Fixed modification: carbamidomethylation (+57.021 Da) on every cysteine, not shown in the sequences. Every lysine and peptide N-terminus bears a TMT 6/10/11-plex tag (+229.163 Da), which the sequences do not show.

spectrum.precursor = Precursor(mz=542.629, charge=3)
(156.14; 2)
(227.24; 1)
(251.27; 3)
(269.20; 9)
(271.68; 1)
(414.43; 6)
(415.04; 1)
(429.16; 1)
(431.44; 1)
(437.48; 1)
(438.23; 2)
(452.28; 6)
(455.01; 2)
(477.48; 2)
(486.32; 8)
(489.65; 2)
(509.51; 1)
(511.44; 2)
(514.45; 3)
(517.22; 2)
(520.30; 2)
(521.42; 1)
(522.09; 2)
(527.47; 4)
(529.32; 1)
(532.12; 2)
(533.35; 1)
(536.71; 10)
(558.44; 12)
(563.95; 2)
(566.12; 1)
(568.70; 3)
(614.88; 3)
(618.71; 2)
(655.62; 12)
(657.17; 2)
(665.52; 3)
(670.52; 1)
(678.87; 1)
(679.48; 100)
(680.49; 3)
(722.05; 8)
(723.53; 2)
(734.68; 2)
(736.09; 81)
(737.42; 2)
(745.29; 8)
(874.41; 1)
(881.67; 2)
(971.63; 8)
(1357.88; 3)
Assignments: {"679.48": "b10(2+)", "736.09": "b11(2+)", "558.44": "b8(2+)", "655.62": "b4", "536.71": "p-18(3+)", "269.20": "y2", "971.63": "y8", "745.29": "y6", "486.32": "y8(2+)", "414.43": "b2", "251.27": "y2-18", "614.88": "b9(2+)", "1357.88": "b10", "514.45": "a3", "156.14": "y1", "511.44": "y4", "881.67": "b6"}
Match: ALQLPEPDLEIH, carrying a sodium ion in place of a proton (+21.982 Da) at an undetermined site
Confidence: 90%
Protein: Transmembrane protein 126A (Tmem126a, Q9D8Y1)
Observed mass: 1624.865 Da

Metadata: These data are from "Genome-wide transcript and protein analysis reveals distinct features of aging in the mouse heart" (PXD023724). The sample under study is from Mus musculus. Conditions of this sample: strain: Diversity Outbred; material: heart; mixed in run: 10 mice of ages 6, 12 and 18 months, both sexes. Digestion: trypsin. The mass spectrometer used was Orbitrap Fusion, with CID as the fragmentation method. Expect fragment mass errors of up to 0.5 m/z.